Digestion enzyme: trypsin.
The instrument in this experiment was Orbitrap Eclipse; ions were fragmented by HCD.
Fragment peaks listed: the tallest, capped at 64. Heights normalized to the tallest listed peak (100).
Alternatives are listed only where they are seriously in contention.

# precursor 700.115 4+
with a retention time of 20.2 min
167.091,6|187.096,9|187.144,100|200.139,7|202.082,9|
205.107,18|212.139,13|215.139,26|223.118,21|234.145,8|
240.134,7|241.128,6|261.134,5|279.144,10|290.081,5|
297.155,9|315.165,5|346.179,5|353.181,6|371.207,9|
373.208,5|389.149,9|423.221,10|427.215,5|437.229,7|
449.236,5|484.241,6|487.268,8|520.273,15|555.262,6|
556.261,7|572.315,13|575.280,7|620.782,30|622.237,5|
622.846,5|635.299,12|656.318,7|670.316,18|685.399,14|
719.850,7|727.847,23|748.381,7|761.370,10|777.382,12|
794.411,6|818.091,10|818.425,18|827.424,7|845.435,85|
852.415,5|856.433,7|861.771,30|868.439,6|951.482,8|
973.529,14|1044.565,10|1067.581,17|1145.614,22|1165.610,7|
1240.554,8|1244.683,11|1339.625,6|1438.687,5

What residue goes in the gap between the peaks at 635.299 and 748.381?
A difference of 113.082 is observed; it matches leucine or isoleucine (L/I), residue mass 113.084.

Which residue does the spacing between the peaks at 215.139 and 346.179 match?
A gap of 131.040 fits methionine (M), residue mass 131.040.

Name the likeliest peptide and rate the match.
TIMAAHRGEVVC[+57.0215]EVVTAKPLDASQSK (prob. 99%)

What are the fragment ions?
187.144 a2, 845.435 y8, 861.771 y24^3+, 215.139 b2, 727.847 b13^2+, 1145.614 y11, 818.425 y23^3+ M+1, 520.273 y5, 973.529 y9, 635.299 y6, 777.382 b14^2+, 1244.683 y12, 423.221 y8^2+, 818.091 y23^3+, 1044.565 y10, 389.149 VC[+57.0215]E internal, 234.145 y2, 487.268 y9^2+, 200.139 AK internal, 748.381 y7, 1165.610 b11, 827.424 y8-18, 868.439 b16-18^2+, 794.411 y22^3+, 484.241 b9^2+, 622.846 y12^2+, 346.179 b3, 449.236 y4, 290.081 C[+57.0215]E internal

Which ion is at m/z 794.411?
m/z 794.411 = y22^3+; the last 22 residues (AHRGEVVCEVVTAKPLDASQSK), charge 3+.